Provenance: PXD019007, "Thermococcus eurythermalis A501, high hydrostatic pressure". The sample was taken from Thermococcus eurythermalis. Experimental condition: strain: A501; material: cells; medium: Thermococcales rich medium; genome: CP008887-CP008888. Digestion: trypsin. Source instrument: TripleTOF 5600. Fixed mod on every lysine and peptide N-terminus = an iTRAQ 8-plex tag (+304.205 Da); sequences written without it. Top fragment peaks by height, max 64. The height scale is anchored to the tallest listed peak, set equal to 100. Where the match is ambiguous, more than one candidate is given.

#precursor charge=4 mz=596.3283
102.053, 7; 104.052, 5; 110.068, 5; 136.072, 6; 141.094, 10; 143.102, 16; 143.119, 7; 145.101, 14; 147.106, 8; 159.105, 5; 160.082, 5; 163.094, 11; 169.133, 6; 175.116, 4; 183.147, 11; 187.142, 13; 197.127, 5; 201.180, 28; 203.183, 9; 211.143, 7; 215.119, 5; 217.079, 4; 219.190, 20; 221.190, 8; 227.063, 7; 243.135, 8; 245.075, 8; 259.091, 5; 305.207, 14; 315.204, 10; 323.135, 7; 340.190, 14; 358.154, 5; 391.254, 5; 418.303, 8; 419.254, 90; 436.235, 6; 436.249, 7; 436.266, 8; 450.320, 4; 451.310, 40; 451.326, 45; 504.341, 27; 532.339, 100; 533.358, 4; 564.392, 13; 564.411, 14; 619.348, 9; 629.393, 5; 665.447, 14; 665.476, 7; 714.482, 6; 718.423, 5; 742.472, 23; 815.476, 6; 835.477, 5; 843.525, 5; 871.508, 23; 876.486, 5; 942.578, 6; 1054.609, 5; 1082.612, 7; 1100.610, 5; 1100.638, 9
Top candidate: NLPLEATGLEDEMTLK
Est. probability: 0.99
PTMs: only the fixed ones
Molecular formula: C90[13C]14H176N24[15N]2O34S
Error: -5.6 ppm
Matched intensity: 52%
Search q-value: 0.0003
Organism: Thermococcus eurythermalis
Annotation: 451.326 -> y1, 564.411 -> y2, 665.447 -> y3, 419.254 -> b1, 532.339 -> b2, 629.393 -> b3, 742.472 -> b4, 871.508 -> b5, 1100.638 -> b8, 1082.612 -> b8-H2O, 391.254 -> a1, 504.341 -> a2, 714.482 -> a4, 843.525 -> a5, 183.147 -> int(LP-CO), 211.143 -> int(LP), 243.135 -> int(LE), 245.075 -> int(ED), 102.053 -> imm(E), 104.052 -> imm(M)